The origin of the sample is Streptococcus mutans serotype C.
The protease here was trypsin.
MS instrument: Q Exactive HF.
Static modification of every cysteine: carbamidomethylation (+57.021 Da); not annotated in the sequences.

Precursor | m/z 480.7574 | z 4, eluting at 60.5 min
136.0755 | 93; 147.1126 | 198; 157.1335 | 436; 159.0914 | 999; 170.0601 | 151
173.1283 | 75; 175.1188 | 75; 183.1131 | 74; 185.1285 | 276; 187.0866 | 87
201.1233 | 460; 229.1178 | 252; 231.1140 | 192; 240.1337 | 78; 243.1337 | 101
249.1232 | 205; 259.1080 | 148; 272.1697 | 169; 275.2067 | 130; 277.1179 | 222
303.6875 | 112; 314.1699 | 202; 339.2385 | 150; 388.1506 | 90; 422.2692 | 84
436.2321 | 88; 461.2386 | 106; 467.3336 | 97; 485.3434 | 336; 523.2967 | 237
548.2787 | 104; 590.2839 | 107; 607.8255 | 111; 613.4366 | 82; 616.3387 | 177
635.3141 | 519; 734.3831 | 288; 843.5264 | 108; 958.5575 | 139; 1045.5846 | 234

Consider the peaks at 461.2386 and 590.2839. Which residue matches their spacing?
Observed 129.0453, residue mass 129.0426, matched to glutamate (E).

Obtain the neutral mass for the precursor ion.
The m/z less the proton mass (1.00728), all multiplied by 4, is 1919.000 Da.

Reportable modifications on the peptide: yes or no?
None.

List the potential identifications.
ALEFEVWSDTEKPIKK, probability 0.99

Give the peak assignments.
{"159.0914": "imm. W", "201.1233": "internal EV-CO", "157.1335": "a2", "485.3434": "y4", "185.1285": "b2", "229.1178": "internal EV", "523.2967": "y9++", "1045.5846": "y9", "277.1179": "internal EF", "249.1232": "internal EF-CO", "314.1699": "b3", "147.1126": "y1", "616.3387": "y10++", "339.2385": "internal KPI", "259.1080": "internal EF-H2O", "958.5575": "y8", "275.2067": "y2", "607.8255": "y10-NH3++", "843.5264": "y7", "590.2839": "b5", "461.2386": "b4", "243.1337": "internal LE", "467.3336": "y4-H2O", "422.2692": "y7++", "613.4366": "y5"}

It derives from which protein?
TcaA 4th domain-containing protein (IGS65_005415, A0AAX1JZY9), residues 197 to 212.

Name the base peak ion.
m/z 159.0914 is assigned as imm. W, that is, the immonium ion of tryptophan.

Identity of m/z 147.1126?
Peak m/z 147.1126 -> y1: the last residue (K), charge 1+.

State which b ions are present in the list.
b2, b3, b4 and b5.